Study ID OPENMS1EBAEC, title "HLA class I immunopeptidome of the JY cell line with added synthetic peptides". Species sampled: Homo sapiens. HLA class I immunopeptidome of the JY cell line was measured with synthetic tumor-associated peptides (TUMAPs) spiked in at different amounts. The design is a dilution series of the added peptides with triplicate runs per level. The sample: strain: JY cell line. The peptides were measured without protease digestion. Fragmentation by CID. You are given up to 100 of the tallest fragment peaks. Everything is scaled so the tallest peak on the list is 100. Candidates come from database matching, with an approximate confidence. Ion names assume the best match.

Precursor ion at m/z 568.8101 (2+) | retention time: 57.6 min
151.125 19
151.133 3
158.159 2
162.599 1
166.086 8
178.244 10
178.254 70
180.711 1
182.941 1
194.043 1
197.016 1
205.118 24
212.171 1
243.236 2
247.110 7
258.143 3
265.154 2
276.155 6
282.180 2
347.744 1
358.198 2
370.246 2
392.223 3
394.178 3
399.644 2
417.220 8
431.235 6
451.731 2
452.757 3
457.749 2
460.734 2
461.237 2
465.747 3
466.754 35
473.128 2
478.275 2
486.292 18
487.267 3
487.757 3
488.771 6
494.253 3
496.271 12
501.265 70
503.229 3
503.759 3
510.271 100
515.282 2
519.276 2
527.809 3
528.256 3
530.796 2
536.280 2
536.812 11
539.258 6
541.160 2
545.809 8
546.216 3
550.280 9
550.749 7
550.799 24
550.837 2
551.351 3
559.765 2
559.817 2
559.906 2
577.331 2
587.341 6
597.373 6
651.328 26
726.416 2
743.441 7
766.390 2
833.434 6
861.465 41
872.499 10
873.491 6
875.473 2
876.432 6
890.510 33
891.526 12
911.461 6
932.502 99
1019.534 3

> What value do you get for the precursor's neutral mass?
Take the m/z, subtract 1.00728, multiply what remains by 2, and you get 1135.606 Da.

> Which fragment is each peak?
- y2 +SV, 205.118
- y3 +A, 276.155
- y5 +PL, 486.292
- y6 +T, 587.341
- y7 +R, 743.441
- y8 +F, 890.510
- y9++ +M(+15.99), 519.276
- b2 +VM(+15.99), 247.110
- b3 +F, 394.178
- b4 +R, 550.280
- b5 +T, 651.328
- b7 +PL, 861.465
- b7++, 431.235
- b8 +A, 932.502
- b8++, 466.754
- b9 +S, 1019.534
- b9++, 510.271
- y3-H2O, 258.143
- y7-NH3, 726.416
- y8-H2O, 872.499
- b8-H2O++, 457.749
- b9-H2O++, 501.265
- p-CH4SO++, 536.812
- internal-PLA, 282.180

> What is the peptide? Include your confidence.
VM(+15.99)FRTPLASV
Posterior probability: 0.99